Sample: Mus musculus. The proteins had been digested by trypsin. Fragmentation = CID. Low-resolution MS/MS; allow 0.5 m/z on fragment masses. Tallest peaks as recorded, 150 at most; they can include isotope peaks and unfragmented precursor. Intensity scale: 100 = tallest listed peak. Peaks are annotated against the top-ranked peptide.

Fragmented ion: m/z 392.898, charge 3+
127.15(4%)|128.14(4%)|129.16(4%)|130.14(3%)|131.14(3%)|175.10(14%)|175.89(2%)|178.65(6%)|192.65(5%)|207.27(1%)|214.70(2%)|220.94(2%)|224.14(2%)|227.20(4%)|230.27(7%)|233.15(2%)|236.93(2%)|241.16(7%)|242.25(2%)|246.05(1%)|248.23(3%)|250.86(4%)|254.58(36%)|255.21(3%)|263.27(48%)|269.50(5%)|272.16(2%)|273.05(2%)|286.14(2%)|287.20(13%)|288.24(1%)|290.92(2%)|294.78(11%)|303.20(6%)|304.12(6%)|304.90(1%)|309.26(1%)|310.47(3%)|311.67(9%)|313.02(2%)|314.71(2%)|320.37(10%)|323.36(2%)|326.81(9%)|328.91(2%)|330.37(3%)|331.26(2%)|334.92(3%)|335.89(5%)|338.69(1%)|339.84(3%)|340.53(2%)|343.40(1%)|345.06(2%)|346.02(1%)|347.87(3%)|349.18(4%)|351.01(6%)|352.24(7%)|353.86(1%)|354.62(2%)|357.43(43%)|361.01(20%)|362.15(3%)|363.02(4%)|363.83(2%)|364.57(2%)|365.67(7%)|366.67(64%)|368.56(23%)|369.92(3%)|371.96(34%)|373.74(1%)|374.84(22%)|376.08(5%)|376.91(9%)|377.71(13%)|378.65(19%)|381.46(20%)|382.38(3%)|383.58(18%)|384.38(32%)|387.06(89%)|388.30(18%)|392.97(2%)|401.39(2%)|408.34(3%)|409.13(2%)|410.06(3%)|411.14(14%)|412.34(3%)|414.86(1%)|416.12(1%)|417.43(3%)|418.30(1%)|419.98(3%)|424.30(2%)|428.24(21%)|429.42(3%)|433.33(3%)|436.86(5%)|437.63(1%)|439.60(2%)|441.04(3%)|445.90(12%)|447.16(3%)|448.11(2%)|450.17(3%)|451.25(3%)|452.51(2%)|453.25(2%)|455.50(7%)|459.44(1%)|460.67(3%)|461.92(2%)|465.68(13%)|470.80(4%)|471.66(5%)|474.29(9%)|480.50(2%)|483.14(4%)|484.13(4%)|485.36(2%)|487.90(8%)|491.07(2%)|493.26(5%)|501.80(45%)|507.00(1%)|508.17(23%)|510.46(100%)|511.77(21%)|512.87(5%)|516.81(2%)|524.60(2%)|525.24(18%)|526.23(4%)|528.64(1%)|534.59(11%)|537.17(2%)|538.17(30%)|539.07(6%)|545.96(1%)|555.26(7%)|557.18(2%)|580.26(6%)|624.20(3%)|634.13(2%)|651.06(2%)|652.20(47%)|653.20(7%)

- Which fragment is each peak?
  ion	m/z
y1	175.10
y3	428.24
y4	525.24
y4^2+	263.27
y5^2+	320.37
y8^2+	445.90
b1	287.20
b2	384.38
b4	538.17
b5	652.20
b5^2+	326.81
b8^2+	501.80
y3-17	411.14
p-18^3+	387.06
y3-17 isotope	412.34
y3 isotope	429.42
y4 isotope	526.23
b4 isotope	539.07
b5 isotope	653.20

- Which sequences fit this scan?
  (tmt)-GPPGNPPRR (prob. 0.99)

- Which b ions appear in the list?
  b1, b2, b4, b5 and b8.

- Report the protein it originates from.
  Selenoprotein K (Selenok, Q9JLJ1), residues 65 to 73.